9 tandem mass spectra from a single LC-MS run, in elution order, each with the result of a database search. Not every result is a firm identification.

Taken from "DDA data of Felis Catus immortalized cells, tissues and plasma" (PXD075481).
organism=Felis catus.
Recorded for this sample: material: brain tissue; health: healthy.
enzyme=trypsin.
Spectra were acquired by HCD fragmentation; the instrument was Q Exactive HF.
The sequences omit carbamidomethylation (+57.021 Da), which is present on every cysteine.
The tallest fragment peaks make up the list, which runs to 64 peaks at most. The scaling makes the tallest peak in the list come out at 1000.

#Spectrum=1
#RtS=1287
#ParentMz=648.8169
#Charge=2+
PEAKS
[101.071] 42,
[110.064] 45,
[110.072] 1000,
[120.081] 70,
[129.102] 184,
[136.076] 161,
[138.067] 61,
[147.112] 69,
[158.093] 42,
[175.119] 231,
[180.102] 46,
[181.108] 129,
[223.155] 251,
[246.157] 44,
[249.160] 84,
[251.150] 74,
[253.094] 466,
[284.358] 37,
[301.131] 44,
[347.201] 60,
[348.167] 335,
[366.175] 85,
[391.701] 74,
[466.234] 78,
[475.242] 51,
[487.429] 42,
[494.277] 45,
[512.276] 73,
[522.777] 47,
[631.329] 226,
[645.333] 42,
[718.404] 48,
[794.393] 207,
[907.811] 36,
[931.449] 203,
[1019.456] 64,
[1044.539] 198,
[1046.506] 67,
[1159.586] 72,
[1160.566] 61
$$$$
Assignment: HDLHYHFTAR - high
Precursor error: +2.5 ppm
Ion assignments: immonium H (110.072) | b2 (253.094) | b3-H2O (348.167) | int LH-CO (223.155) | y1 (175.119) | y5 (631.329) | y6 (794.393) | y7 (931.449) | y8 (1044.539) | immonium Y (136.076) | b3 (366.175) | y7^2 (466.234) | int LH (251.150) | y9 (1159.586) | immonium F (120.081) | y3 (347.201) | y8^2 (522.777) | y4 (494.277) | y2 (246.157) | int HY (301.131) | y1-NH3 (158.093)

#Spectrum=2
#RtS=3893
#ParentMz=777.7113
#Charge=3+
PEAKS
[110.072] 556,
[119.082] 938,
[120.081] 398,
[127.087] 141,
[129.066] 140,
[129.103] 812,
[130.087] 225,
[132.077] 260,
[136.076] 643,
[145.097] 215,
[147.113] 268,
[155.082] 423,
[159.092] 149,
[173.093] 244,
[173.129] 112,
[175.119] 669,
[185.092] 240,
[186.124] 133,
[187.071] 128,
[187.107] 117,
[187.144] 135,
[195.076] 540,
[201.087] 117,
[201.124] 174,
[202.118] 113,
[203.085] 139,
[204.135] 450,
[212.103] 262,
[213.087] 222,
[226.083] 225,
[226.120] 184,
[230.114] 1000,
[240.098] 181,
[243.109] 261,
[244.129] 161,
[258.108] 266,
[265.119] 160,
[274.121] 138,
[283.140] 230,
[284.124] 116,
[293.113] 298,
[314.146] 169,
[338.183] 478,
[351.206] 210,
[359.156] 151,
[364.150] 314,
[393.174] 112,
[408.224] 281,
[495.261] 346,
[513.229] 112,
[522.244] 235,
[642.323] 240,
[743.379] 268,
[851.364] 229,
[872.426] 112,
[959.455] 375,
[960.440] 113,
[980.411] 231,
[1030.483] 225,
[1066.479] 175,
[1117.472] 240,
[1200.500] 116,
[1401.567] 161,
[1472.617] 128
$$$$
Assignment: ATQETIDKTANQASETFSGFGK - high
Precursor error: +4.0 ppm
Ion assignments: y1-H2O (129.103) | y2 (204.135) | b2-H2O (155.082) | immonium F (120.081) | y9 (959.455) | y5 (495.261) | y4 (408.224) | y1 (147.113) | y7 (743.379) | b2 (173.093) | y6 (642.323) | b3-H2O (283.140) | y1-NH3 (130.087) | y10 (1030.483) | a2 (145.097) | y3 (351.206) | int ANQ (314.146) | int TQE (359.156) | y2-H2O (186.124) | y2-NH3 (187.107) | b3-NH3 (284.124) | y8 (872.426) | b5-H2O (513.229)

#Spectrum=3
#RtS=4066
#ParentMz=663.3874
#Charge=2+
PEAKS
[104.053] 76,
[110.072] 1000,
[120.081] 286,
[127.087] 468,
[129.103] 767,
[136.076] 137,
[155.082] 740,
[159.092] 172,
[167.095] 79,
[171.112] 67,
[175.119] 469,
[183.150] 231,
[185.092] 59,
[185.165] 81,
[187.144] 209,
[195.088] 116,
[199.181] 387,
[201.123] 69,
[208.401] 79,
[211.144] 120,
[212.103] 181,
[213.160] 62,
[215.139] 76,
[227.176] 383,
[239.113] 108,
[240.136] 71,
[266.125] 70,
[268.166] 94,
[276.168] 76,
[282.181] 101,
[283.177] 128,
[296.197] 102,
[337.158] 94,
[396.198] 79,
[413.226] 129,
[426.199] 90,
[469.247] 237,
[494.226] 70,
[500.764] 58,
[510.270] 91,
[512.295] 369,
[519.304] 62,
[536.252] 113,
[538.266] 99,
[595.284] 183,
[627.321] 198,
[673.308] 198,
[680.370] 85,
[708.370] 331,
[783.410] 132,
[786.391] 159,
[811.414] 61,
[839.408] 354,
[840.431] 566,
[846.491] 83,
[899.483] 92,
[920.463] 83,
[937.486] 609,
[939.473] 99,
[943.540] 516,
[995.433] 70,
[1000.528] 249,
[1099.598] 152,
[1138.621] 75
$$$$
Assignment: ILVTLLHTMER - high
Precursor error: +4.9 ppm
Ion assignments: immonium H (110.072) | y1 (175.119) | a2 (199.181) | b2 (227.176) | y8 (1000.528) | y5 (673.308) | y6 (786.391) | y9 (1099.598) | y4 (536.252) | y5^2 (337.158) | y7 (899.483) | immonium M (104.053) | y8^2 (500.764)
Further peaks fit a co-eluting peptide: TIDAHGLMVLPGGVDVHTR/3 at m/z 663.34, with b2 (215.139) | y2 (276.168) | y3 (413.226) | y4 (512.295) | b5 (538.266) | b6 (595.284) | y5 (627.321) | b7 (708.370) | y7 (783.410) | b8 (839.408) | y8 (840.431) | y9 (937.486)

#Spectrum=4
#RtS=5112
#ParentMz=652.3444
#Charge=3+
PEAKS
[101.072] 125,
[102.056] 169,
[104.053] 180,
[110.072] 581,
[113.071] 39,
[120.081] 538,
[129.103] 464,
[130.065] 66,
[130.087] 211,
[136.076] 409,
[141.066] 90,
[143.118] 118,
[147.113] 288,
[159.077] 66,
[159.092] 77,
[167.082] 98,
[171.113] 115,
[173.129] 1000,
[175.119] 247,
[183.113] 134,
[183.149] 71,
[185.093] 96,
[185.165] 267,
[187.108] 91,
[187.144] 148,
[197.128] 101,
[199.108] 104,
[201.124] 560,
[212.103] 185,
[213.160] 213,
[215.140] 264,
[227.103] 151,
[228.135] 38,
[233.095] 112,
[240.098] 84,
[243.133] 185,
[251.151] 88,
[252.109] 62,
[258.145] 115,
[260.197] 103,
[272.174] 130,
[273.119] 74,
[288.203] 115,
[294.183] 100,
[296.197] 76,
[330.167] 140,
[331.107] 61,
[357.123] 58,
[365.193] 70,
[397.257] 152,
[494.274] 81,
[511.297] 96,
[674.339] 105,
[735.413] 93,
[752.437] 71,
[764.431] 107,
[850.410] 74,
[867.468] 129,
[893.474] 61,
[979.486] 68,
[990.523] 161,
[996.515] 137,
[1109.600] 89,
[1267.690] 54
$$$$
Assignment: ISIEMNGTLEDQLNHLK - high
Precursor error: +14.5 ppm
Ion assignments: a2 (173.129) | immonium H (110.072) | b2 (201.124) | y1-H2O (129.103) | y1 (147.113) | y1-NH3 (130.087) | immonium M (104.053) | immonium E (102.056) | y3 (397.257) | int SIE (330.167) | y8 (996.515) | b2-H2O (183.113) | y7 (867.468) | immonium Q (101.072) | y2 (260.197) | y4 (511.297) | y6-NH3 (735.413) | y9 (1109.600) | y4-NH3 (494.274) | b3-H2O (296.197) | int NGT (273.119) | y6 (752.437) | int LNH (365.193) | y8-NH3 (979.486)

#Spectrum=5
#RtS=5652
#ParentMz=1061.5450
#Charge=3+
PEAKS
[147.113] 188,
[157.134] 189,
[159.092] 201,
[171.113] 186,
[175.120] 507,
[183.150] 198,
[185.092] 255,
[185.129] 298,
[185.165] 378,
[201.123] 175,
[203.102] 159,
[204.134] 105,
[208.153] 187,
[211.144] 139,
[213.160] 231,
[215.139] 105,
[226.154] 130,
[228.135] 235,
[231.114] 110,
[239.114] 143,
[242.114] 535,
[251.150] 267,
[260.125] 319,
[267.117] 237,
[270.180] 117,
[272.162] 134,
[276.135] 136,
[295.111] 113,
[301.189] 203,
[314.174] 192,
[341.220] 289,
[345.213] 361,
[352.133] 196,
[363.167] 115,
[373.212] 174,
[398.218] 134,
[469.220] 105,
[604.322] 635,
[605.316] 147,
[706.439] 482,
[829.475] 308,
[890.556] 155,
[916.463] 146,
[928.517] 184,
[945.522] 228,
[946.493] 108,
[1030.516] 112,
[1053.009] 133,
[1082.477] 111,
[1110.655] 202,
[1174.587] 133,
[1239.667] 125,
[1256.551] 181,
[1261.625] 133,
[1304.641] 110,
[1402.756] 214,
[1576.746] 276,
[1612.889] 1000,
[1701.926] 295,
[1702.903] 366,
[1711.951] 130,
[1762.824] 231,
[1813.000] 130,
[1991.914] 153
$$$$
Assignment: IVQFSPTGTFITQWGEESSGSNPKPGQFR - fairly high
Precursor error: +20.8 ppm
Ion assignments: y5 (604.322) | y1 (175.120) | a2 (185.165) | y7 (829.475) | b3 (341.220) | y15 (1576.746) | y16 (1762.824) | b2 (213.160) | b13-H2O (1402.756) | immonium W (159.092) | y18 (1991.914) | y12 (1261.625) | y19^2 (1053.009) | y11 (1174.587) | int QFS (363.167) | y24^2 (1304.641)
Further peaks fit a co-eluting peptide: TTGIVMDSGDGVTHTVPIYEGYALPHAILR/3 at m/z 1061.88, with b2 (203.102) | b3 (260.125) | b4 (373.212) | y6 (706.439) | y8 (890.556) | y14 (1612.889) | y15 (1711.951) | y16 (1813.000)

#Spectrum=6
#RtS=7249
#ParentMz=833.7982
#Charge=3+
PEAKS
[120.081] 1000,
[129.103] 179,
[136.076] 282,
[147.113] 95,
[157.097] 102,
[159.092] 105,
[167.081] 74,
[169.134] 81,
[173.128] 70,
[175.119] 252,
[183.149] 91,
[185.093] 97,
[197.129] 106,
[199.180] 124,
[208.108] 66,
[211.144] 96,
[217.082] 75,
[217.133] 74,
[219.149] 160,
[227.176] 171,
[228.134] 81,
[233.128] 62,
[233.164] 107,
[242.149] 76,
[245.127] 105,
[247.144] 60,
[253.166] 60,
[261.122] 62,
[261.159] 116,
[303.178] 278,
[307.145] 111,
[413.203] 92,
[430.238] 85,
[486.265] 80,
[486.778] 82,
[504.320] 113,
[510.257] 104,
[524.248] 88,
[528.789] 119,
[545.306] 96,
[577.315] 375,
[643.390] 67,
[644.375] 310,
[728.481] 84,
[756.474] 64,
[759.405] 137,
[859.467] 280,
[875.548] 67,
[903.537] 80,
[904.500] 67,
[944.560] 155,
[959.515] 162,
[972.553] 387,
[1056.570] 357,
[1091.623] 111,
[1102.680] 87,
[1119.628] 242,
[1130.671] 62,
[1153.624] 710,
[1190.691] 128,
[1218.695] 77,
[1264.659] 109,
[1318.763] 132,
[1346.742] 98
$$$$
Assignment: TDLRPIYIFVQPPSLDVLEQR - high
Precursor error: +7.8 ppm
Ion assignments: immonium F (120.081) | y10 (1153.624) | b8 (972.553) | y10^2 (577.315) | y9 (1056.570) | y5 (644.375) | immonium Y (136.076) | b7 (859.467) | y2 (303.178) | y1 (175.119) | b9 (1119.628) | y8 (959.515) | int FV-CO (219.149) | a8 (944.560) | y6 (759.405) | a11 (1318.763) | a10 (1190.691) | y9^2 (528.789) | int IF (261.159) | a9 (1091.623) | y11-NH3 (1264.659) | int IF-CO (233.164) | int PPSLD (510.257) | int PS-CO (157.097) | b11 (1346.742) | int PS (185.093) | y4 (545.306) | int PI (211.144) | int PSLD (413.203) | int PI-CO (183.149) | b7^2 (430.238) | b8^2 (486.778) | int VQ (228.134) | b4 (486.265) | b10 (1218.695) | b2 (217.082) | int PS-H2O (167.081) | int FV (247.144)

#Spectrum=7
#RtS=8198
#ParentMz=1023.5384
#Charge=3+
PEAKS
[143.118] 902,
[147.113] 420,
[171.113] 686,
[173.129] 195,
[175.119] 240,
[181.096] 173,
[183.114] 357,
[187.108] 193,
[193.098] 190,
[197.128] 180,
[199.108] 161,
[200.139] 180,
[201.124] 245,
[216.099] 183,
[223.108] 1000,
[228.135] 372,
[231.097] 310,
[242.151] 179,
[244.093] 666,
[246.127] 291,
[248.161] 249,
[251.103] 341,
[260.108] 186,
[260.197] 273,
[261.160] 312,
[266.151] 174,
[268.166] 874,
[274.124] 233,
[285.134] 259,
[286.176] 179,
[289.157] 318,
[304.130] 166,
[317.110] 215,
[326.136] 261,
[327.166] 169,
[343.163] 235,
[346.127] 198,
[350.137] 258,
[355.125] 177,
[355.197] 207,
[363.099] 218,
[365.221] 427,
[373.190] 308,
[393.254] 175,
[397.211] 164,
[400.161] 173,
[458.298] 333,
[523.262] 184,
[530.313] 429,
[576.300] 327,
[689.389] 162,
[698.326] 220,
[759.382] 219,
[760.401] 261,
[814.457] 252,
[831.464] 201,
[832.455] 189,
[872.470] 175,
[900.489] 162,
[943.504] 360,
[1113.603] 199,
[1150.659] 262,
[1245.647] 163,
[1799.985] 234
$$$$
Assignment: ATLVCLVSDFYPSGLTVAWKEDGTPITK - low
Ion assignments: b3-H2O (268.166) | y1 (147.113) | y4 (458.298) | y2 (248.161) | b3 (286.176) | y11 (1245.647) | y17^2 (900.489)

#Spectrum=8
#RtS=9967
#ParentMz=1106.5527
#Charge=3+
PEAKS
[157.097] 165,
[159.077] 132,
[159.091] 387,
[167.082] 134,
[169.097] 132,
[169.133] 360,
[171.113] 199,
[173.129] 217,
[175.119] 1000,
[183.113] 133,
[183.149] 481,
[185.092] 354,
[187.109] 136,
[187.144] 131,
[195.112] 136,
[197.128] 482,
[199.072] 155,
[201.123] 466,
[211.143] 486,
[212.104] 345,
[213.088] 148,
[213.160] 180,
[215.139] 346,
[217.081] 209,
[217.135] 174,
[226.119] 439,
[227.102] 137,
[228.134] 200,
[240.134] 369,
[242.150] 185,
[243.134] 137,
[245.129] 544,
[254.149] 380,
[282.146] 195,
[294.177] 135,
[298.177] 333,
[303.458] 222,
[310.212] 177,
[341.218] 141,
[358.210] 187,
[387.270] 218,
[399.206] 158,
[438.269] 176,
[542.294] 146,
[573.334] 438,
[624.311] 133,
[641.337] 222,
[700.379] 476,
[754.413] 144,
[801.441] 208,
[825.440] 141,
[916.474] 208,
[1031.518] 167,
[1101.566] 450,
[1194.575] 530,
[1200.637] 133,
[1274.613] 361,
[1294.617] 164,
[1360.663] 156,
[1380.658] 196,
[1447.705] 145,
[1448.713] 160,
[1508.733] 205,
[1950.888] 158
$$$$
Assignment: SPLPFLPGTSPSADGPDSFSCVFEAILESHR - fairly high
Precursor error: +19.6 ppm
Ion assignments: y1 (175.119) | y9 (1101.566) | b2 (185.092) | b3 (298.177) | y5 (641.337) | int LPF (358.210) | a2 (157.097) | y12 isotope (1448.713) | y3 (399.206) | y17 (1950.888) | y11 (1360.663) | b5 (542.294) | y12 (1447.705) | y6 (754.413) | b2-H2O (167.082) | y5-NH3 (624.311) | y10 (1200.637)

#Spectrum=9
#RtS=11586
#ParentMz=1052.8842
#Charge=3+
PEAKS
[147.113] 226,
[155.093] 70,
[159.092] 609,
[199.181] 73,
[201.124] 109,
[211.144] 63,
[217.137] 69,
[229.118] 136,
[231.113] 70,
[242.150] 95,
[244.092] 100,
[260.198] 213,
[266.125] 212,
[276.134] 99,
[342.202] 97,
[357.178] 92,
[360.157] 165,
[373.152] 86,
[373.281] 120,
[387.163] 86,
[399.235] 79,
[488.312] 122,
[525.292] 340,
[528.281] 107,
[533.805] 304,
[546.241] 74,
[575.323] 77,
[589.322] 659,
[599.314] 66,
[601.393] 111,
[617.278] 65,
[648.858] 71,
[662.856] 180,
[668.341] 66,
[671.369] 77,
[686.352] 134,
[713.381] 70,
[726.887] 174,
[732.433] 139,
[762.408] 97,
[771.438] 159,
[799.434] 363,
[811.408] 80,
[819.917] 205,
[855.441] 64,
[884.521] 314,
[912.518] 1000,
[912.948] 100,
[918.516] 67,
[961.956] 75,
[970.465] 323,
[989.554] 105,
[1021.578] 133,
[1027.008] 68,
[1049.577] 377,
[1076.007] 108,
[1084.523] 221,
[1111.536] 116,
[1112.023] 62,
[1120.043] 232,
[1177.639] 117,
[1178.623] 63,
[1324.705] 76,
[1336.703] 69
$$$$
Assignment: RLEEASLLHQFQADADDIDAWMLDILK - fairly high
Precursor error: +22.5 ppm
Ion assignments: b8 (912.518) | b10^2 (589.322) | immonium W (159.092) | b9 (1049.577) | b7 (799.434) | b9^2 (525.292) | b17^2 (970.465) | a8 (884.521) | b20^2 (1120.043) | y1 (147.113) | b19^2 (1084.523) | y2 (260.198) | int HQ (266.125) | b14^2 (819.917) | b11^2 (662.856) | b12^2 (726.887) | int MLD (360.157) | a7 (771.438) | y6 (732.433) | int DI (229.118) | b6 (686.352) | a9 (1021.578) | y4 (488.312) | y3 (373.281) | b10 (1177.639) | b20-NH3^2 (1111.536) | y5 (601.393) | int SL (201.124) | b19-NH3^2 (1076.007) | b4 (528.281) | y8 (989.554) | b16^2 (912.948) | int QF (276.134) | b13^2 (762.408) | int LDI (342.202) | int DAW (373.152) | b14-NH3^2 (811.408) | b3 (399.235) | b11 (1324.705) | b17-NH3^2 (961.956) | int WMLD (546.241) | b18^2 (1027.008) | y7 (918.516) | b5 (599.314) | b6-H2O (668.341) | b15^2 (855.441)